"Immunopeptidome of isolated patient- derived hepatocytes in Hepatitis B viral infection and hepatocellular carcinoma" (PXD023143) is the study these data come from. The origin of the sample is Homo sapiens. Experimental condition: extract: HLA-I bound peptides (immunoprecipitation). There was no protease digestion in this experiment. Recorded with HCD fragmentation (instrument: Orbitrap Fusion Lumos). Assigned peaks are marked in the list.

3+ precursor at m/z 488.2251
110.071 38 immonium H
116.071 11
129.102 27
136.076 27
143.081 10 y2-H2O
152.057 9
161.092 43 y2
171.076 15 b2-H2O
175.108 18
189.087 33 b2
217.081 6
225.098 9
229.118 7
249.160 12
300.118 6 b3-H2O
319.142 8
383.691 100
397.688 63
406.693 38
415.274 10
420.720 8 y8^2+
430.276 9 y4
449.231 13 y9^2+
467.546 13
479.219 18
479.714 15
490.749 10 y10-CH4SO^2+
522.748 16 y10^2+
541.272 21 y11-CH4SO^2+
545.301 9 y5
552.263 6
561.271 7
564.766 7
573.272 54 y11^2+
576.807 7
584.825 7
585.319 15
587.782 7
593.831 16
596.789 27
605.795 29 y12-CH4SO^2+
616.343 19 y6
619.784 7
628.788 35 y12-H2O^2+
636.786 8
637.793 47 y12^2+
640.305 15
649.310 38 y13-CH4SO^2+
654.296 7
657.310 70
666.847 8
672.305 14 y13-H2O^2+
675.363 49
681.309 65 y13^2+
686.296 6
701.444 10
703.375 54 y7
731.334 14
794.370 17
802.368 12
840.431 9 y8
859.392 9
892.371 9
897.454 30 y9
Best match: TSETM[Oxidation]GHSADRLAA
Conf.: 99%
Monoisotopic mass: 1461.6518 Da; Backbone bonds with an ion: 11 of 13; Species: Homo sapiens; Order taken from the database: R11-L12